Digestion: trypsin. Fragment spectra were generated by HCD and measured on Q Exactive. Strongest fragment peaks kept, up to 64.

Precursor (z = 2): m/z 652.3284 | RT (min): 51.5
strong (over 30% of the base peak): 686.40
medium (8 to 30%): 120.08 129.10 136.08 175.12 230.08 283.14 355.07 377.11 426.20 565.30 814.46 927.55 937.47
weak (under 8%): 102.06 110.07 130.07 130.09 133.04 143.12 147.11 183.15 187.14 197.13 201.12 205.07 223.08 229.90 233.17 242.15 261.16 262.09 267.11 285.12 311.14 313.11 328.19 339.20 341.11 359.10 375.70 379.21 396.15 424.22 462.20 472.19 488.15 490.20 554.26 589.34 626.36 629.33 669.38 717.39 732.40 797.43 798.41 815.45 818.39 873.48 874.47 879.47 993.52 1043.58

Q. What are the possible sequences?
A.
1. N[Deamidated]GGM[Oxidation]LQPPLGFR (confidence 98%)

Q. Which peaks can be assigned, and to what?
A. y_1 +R = 175.12, y_3 +GF = 379.21, y_5 +PL = 589.34, y_6 +P = 686.40, y_7 +Q = 814.46, y_8 +L = 927.55, b_3 +N[Deamidated]GG = 230.08, b_4 +M[Oxidation] = 377.11, b_5 +L = 490.20, y_6-NH3 = 669.38, y_7-NH3 = 797.43, b_4-CH4SO = 313.11, b_4-H2O = 359.10, b_5-CH4SO = 426.20, b_5-H2O = 472.19, b_6-CH4SO = 554.26, a_5 = 462.20, internal GM[Oxidation] = 205.07, internal LQ = 242.15, internal GGM[Oxidation] = 262.09, internal LQP = 339.20, imm(F) = 120.08

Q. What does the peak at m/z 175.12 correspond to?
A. m/z 175.12, ion y_1, the last residue (R), charge 1+.